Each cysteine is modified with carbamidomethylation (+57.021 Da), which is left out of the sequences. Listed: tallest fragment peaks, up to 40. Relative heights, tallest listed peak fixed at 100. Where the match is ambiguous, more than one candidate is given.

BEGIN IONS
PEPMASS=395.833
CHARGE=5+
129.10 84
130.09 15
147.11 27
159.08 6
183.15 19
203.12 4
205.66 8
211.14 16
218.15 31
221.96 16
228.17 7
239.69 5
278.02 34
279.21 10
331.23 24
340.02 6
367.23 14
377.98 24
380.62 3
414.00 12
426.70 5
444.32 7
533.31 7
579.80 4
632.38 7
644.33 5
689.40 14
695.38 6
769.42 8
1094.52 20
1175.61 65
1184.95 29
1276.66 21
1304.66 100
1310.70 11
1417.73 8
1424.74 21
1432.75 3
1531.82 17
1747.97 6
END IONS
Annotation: 129.10: y1-H2O, 218.15: y2, 147.11: y1, 331.23: y3, 1424.74: y12, 1531.82: b13, 211.14: b2-NH3, 130.09: y1-NH3, 1310.70: y11, 769.42: y13++, 444.32: y4, 228.17: b2, 1747.97: y15
First choice: VKPLLNSIRHEDELLAK
Conf.: 99%
Runners-up: none
Molecular formula: C88H151N25O26
Theoretical neutral mass: 1974.1262 Da
Explained intensity: 38%
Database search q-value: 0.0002
Protein match: Myosin-9 (Myh9, Q8VDD5)
Protein's organism: Mus musculus

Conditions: Organism(s): Mus musculus. The study identifies proteins interacting with the coinhibitory receptor PD-1 in primary mouse CD4+ effector T cells by affinity purification of endogenously Twin-Strep-tagged PD-1 followed by mass spectrometry. Cells from PD-1-OST knock-in mice and from wild-type control mice were left unstimulated or treated with pervanadate for 2, 5 or 15 min, in three independent biological replicates. Recorded for this sample: material: CD4+ effector T cells; extract: Strep-Tactin affinity purification of PD-1 complexes. Digestion of the proteins employed trypsin. The experiment used Orbitrap Fusion Lumos as its mass spectrometer. Multiply charged fragments may be listed at their singly charged m/z, since the data were charge-deconvoluted.